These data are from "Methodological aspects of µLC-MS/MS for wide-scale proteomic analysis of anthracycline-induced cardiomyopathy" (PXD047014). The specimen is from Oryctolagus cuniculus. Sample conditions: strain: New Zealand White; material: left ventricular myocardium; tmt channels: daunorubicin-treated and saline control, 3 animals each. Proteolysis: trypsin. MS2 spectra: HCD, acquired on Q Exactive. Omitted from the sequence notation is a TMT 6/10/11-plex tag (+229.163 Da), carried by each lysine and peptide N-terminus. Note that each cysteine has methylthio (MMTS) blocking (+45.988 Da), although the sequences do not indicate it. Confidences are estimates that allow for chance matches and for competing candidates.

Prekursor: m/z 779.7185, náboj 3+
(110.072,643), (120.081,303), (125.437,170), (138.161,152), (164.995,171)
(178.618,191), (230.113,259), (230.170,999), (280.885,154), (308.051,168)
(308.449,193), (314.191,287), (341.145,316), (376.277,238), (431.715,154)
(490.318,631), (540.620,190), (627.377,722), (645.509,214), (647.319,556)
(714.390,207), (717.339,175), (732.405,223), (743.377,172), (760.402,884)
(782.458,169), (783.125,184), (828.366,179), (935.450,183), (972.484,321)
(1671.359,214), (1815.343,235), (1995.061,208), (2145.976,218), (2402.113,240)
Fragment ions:
376.277: y1 +K
490.318: y2 +N
627.377: y3 +H
314.191: y3^2
647.319: b4
760.402: b5 +L
972.484: b7 +PD
743.377: b5-NH3
732.405: a5
341.145: internal PDQ
110.072: imm. H
120.081: imm. F
230.170: tag ion
Best hit: NDTSLPDQCNSFLHNK
Estimated confidence: 90%
Mass error: +1.8 ppm; Backbone bonds with an ion: 6 of 15; Precursor neutral mass: 2336.134 Da; Residues whose order the peaks leave open: N1-S4, P6-D7, Q8-L13